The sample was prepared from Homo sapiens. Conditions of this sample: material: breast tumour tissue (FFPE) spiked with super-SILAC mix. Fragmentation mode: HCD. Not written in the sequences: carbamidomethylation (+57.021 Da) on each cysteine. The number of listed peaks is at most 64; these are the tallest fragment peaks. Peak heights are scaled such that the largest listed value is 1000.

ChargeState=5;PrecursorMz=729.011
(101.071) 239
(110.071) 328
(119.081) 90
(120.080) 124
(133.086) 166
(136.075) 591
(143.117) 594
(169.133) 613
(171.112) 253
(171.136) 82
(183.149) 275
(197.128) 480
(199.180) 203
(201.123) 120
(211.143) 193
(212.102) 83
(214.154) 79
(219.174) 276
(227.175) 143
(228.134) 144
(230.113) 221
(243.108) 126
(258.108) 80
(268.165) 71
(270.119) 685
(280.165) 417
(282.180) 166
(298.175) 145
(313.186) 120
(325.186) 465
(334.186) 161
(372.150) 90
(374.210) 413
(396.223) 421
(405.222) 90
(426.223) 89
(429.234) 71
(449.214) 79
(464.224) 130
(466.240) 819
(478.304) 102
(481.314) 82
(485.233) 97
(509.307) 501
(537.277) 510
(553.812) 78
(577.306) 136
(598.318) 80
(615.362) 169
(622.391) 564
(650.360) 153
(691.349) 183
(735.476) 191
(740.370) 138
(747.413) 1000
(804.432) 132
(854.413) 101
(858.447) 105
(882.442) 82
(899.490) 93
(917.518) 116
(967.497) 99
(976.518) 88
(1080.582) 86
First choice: AVPVQALLLNQELLLNPTHQIYPVTQPLAPVHN
Assignment confidence: 0.90
Alternative assignments: none
Molecular formula: C168H270N44O46
Bond coverage: 8 of 32
Taxon: Homo sapiens
Residues the ladder does not order: A1-V2, V4-V24, T25-Q26, P30-V31, H32-N33
Fragment ions:
(101.071) 239 imm(Q)
(110.071) 328 imm(H)
(119.081) 90 unknown
(120.080) 124 unknown
(133.086) 166 unknown
(136.075) 591 imm(Y)
(143.117) 594 a2
(169.133) 613 unknown
(171.112) 253 b2
(171.136) 82 unknown
(183.149) 275 unknown
(197.128) 480 unknown
(199.180) 203 unknown
(201.123) 120 unknown
(211.143) 193 unknown
(212.102) 83 unknown
(214.154) 79 unknown
(219.174) 276 unknown
(227.175) 143 unknown
(228.134) 144 unknown
(230.113) 221 unknown
(243.108) 126 unknown
(258.108) 80 unknown
(268.165) 71 b3
(270.119) 685 y2
(280.165) 417 internal-PVT-H2O
(282.180) 166 internal-PLA
(298.175) 145 internal-PVT
(313.186) 120 internal-QAL
(325.186) 465 internal-PVQ
(334.186) 161 internal-PVH
(372.150) 90 internal-NQE
(374.210) 413 y7^2+
(396.223) 421 internal-PVQA
(405.222) 90 internal-APVH
(426.223) 89 unknown
(429.234) 71 unknown
(449.214) 79 y4-NH3
(464.224) 130 internal-PTHQ
(466.240) 819 y4
(478.304) 102 internal-PLAPV
(481.314) 82 unknown
(485.233) 97 internal-LNQE
(509.307) 501 internal-PVQAL
(537.277) 510 y5
(553.812) 78 unknown
(577.306) 136 internal-PTHQI
(598.318) 80 unknown
(615.362) 169 internal-PLAPVH
(622.391) 564 internal-PVQALL
(650.360) 153 y6
(691.349) 183 unknown
(735.476) 191 unknown
(740.370) 138 internal-PTHQIY
(747.413) 1000 y7
(804.432) 132 unknown
(854.413) 101 unknown
(858.447) 105 y8-NH3
(882.442) 82 unknown
(899.490) 93 unknown
(917.518) 116 unknown
(967.497) 99 unknown
(976.518) 88 y9
(1080.582) 86 unknown